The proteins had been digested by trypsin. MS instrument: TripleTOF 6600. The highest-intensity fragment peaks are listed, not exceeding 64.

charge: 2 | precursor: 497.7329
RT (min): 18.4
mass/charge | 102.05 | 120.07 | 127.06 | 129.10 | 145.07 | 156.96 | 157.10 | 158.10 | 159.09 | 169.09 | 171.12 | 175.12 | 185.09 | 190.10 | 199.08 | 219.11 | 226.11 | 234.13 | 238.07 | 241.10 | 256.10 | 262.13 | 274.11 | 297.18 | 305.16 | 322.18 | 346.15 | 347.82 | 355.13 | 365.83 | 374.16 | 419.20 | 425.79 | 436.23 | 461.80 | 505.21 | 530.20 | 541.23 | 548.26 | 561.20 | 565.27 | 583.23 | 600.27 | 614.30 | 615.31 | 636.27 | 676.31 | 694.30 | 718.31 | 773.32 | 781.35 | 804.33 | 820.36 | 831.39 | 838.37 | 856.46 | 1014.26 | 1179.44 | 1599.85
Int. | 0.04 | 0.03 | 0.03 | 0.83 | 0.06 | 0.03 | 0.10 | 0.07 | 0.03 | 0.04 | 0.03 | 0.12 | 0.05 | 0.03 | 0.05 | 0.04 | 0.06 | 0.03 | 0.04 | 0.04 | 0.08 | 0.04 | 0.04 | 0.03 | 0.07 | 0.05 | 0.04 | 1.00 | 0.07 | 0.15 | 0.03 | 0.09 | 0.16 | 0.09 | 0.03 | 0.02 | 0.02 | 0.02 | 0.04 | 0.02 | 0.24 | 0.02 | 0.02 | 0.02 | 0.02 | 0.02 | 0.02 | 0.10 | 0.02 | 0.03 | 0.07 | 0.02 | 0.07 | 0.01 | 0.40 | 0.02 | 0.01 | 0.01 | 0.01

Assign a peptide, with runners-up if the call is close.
{"GVGSEENFR": "very strong"}

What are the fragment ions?
a2: 129.10
y7: 838.37
y4: 565.27
y1: 175.12
b2: 157.10
y3: 436.23
y3-NH3: 419.20
y1-NH3: 158.10
y6: 781.35
y2-NH3: 305.16
y7-H2O: 820.36
y2: 322.18
Imm-E: 102.05
internal-GSE: 274.11
y5-H2O: 676.31
b6-H2O: 541.23

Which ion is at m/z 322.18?
Assignment for m/z 322.18: y2, i.e. the last 2 residues (FR), charge 1+.